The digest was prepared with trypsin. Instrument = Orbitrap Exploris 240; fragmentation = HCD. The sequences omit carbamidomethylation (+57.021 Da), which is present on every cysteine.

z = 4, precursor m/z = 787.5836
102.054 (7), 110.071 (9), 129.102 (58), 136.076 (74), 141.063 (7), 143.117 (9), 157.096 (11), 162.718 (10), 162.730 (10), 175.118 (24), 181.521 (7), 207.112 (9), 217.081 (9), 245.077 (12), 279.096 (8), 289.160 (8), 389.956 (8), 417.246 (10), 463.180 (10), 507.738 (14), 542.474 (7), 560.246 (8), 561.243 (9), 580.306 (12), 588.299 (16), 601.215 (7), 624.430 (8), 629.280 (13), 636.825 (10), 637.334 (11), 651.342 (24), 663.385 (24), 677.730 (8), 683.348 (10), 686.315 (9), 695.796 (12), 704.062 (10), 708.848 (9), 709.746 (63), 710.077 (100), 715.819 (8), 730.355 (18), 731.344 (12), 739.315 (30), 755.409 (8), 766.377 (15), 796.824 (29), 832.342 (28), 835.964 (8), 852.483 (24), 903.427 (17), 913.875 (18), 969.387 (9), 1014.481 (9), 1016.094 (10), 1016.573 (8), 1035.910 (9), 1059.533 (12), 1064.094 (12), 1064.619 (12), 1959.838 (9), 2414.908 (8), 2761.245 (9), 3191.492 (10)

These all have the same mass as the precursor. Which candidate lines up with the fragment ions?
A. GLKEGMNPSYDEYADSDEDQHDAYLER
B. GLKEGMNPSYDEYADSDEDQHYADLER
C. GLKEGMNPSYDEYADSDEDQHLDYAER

It is A, GLKEGMNPSYDEYADSDEDQHDAYLER. Ion types: b and y; matched: 13 for A, 11 for B and 10 for C.

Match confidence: 99%
Annotation:
ion	m/z
imm. E	102.054
imm. H	110.071
imm. Y	136.076
a2	143.117
y1	175.118
y3	417.246
int PSYD	463.180
y8-NH3^2	507.738
y4	580.306
y10-H2O^2	629.280
y5	651.342
y11^2	695.796
b7	730.355
y12^2	739.315
y6	766.377
y13^2	796.824
y14^2	832.342
y7	903.427
y15^2	913.875
y16-H2O^2	969.387
y17^2	1035.910